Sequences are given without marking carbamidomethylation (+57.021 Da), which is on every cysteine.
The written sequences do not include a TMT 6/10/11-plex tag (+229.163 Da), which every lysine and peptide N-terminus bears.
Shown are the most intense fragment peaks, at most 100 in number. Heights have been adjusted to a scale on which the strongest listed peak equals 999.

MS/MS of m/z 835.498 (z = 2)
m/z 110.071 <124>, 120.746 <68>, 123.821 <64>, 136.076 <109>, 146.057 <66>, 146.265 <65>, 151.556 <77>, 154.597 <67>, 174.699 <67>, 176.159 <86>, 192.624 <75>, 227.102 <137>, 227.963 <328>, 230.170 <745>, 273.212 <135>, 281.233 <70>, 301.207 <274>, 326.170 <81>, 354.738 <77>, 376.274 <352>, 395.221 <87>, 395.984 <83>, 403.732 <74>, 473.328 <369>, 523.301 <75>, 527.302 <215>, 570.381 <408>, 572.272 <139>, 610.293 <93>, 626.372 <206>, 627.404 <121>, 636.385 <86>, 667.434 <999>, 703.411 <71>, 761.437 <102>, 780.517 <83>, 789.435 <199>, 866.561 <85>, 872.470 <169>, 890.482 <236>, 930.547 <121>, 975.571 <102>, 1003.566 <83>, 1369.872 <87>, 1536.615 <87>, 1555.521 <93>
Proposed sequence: APQ[Deamidated]VYTIPPPK - 0.95
Mods: deamidation on Q3; Calculated mass: 1668.9856 Da; Share of listed intensity explained: 66%; Bond coverage: 9 of 10; Neutral mass: 1668.981 Da; Order taken from the database: P2-Q3
Assignments: 136.076 = imm. Y; 227.102 = int PQ[Deamidated]; 230.170 = intact tag; 273.212 = a1; 301.207 = b1; 326.170 = int PQ[Deamidated]V; 376.274 = y1; 473.328 = y2; 527.302 = b3; 570.381 = y3; 626.372 = b4; 667.434 = y4; 761.437 = a5; 780.517 = y5; 789.435 = b5; 872.470 = b6-H2O; 890.482 = b6; 975.571 = a7; 1003.566 = b7

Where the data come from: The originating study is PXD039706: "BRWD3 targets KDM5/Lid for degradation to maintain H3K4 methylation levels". Sample source (organism): Drosophila melanogaster. Conditions of this sample: material: embryos; time: 18-24 h after egg laying; extract: anti-HA immunoprecipitation; mixed conditions: BRWD3-HA IP and Oregon-R control IP, 3 replicates each. Protease: trypsin. Mass spectrometer: Orbitrap Fusion. Fragmentation method: HCD.